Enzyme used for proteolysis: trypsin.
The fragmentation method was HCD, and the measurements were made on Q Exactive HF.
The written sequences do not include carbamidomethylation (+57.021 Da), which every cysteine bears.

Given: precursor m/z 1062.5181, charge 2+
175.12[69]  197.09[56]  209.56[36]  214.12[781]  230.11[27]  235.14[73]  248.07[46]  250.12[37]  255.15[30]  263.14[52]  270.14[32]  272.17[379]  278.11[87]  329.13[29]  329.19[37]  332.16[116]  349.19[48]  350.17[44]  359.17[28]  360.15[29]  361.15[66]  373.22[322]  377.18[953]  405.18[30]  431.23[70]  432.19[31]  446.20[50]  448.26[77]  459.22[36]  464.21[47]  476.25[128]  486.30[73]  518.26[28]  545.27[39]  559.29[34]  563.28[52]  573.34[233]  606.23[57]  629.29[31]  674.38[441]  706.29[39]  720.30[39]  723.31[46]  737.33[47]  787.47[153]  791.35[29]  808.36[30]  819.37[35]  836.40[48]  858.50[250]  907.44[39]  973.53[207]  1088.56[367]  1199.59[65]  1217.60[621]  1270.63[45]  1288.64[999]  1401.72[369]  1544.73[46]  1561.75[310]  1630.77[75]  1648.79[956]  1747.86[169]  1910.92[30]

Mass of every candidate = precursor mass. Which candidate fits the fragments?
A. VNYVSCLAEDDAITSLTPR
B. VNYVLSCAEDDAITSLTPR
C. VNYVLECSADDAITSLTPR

VNYVSCLAEDDAITSLTPR, candidate A. b and y ions that find a matching peak: 24 for A, 20 for B and 16 for C.

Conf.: confident
Peak assignments:
- 175.12: y1
- 197.09: b2-NH3
- 214.12: b2
- 235.14: internal YV-CO
- 248.07: internal SC
- 250.12: internal NY-CO
- 255.15: y2-NH3
- 263.14: internal YV
- 272.17: y2
- 278.11: internal NY
- 332.16: internal YVS-H2O
- 349.19: a3
- 350.17: internal YVS
- 359.17: b3-H2O
- 360.15: b3-NH3
- 361.15: internal SCL
- 373.22: y3
- 377.18: b3
- 432.19: internal SCLA
- 448.26: a4
- 459.22: b4-NH3
- 464.21: internal NYVS
- 476.25: b4
- 486.30: y4
- 545.27: b5-H2O
- 563.28: b5
- 573.34: y5
- 674.38: y6
- 706.29: b6-NH3
- 723.31: b6
- 787.47: y7
- 819.37: b7-NH3
- 836.40: b7
- 858.50: y8
- 907.44: b8
- 973.53: y9
- 1088.56: y10
- 1199.59: y11-H2O
- 1217.60: y11
- 1270.63: y12-H2O
- 1288.64: y12
- 1401.72: y13
- 1544.73: y14-NH3
- 1561.75: y14
- 1630.77: y15-H2O
- 1648.79: y15
- 1747.86: y16
- 1910.92: y17